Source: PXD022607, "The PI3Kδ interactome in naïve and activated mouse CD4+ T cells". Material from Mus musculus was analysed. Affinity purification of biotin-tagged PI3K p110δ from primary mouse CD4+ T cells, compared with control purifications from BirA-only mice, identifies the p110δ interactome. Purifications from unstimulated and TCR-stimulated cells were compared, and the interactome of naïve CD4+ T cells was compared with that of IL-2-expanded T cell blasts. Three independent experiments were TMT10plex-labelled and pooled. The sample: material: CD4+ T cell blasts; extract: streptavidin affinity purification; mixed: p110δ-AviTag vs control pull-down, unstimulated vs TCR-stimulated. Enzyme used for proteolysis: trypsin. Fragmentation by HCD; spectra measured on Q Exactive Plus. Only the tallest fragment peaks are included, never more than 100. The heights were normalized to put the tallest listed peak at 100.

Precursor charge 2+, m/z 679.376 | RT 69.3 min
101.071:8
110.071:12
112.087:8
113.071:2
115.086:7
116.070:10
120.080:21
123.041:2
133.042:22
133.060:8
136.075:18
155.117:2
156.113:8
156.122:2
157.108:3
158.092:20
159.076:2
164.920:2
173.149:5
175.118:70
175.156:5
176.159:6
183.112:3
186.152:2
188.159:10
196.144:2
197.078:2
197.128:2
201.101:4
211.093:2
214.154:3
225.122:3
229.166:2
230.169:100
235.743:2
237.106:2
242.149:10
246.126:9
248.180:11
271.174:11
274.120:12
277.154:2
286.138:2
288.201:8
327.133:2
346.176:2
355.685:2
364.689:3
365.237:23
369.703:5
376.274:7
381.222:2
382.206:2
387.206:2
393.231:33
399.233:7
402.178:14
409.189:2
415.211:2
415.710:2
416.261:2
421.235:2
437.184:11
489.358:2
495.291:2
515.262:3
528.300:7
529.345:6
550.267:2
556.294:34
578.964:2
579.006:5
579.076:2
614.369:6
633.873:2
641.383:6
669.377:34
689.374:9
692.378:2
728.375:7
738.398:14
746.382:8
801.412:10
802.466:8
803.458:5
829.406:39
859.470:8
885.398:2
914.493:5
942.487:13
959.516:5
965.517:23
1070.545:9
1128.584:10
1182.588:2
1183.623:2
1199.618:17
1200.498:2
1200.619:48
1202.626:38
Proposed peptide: (tmt)-YYLC(cam)LQLR
Match confidence: 99%
Modified residues: a TMT 6/10/11-plex tag on the N-terminus and carbamidomethylation on C4; Monoisotopic mass: 1356.7427 Da; Intensity explained: 59%; Backbone bonds with an ion: 7 of 7; Observed mass: 1356.737 Da; Stretches of unproven order: none
Ion assignments: y1 175.118, y2 288.201, y3 416.261, y4 529.345, y5 689.374, y6 802.466, y7 965.517, b1 393.231, b2 556.294, b3 669.377, b4 829.406, b5 942.487, b6 1070.545, b7 1183.623, y1-H2O 157.108, y1-NH3 158.092, y2-NH3 271.174, y3-NH3 399.233, a1 365.237, a2 528.300, a3 641.383, a4 801.412, a5 914.493, int. LC(cam)L 387.206, int. C(cam)LQ 402.178, int. YLC(cam) 437.184, int. LC(cam)LQ 515.262, int. YLC(cam)L 550.267, immonium Q 101.071, immonium R-NH3 112.087, immonium C(cam) 133.042, immonium Y 136.075, whole tag 230.169